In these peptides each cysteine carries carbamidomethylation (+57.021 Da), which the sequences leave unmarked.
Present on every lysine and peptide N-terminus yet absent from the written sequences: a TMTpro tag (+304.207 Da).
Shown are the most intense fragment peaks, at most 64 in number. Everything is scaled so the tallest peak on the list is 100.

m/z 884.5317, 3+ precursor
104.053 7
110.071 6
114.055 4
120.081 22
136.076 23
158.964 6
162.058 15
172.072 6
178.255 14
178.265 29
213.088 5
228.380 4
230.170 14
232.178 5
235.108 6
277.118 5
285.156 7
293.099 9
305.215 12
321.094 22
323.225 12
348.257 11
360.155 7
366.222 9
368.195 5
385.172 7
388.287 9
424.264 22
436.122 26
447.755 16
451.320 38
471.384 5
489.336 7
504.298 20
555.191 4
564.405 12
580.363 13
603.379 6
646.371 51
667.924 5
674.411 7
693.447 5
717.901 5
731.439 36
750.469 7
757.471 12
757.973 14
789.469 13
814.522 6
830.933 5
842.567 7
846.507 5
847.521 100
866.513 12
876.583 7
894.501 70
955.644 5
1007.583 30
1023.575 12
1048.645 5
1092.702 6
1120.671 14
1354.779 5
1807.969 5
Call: ALNAGYILNGLTVSIPGLEK
P(correct): 99%
Runners-up: none found
Theoretical neutral mass: 2650.5555 Da
Precursor error: +6.7 ppm
Backbone bonds with an ion: 12 of 19
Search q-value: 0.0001
Protein: Coatomer subunit gamma-1 (Copg1, Q9QZE5)
Stretches of unproven order: A1-L2, N9-I15
Fragment annotation: 136.076 immonium Y; 172.072 internal NG; 285.156 internal LNG; 305.215 whole tag; 348.257 a1; 424.264 y5++; 451.320 y1; 489.336 b2; 580.363 y2; 603.379 b3; 674.411 b4; 693.447 y3; 731.439 b5; 750.469 y4; 847.521 y5; 894.501 b6; 1007.583 b7; 1120.671 b8

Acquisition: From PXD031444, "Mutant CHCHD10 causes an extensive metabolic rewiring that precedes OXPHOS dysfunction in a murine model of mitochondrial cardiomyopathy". Origin (species): Mus musculus. Sample conditions: material: heart. Proteolysis: trypsin. The peptide ions were fragmented by HCD; the mass spectrometer was Orbitrap Fusion Lumos.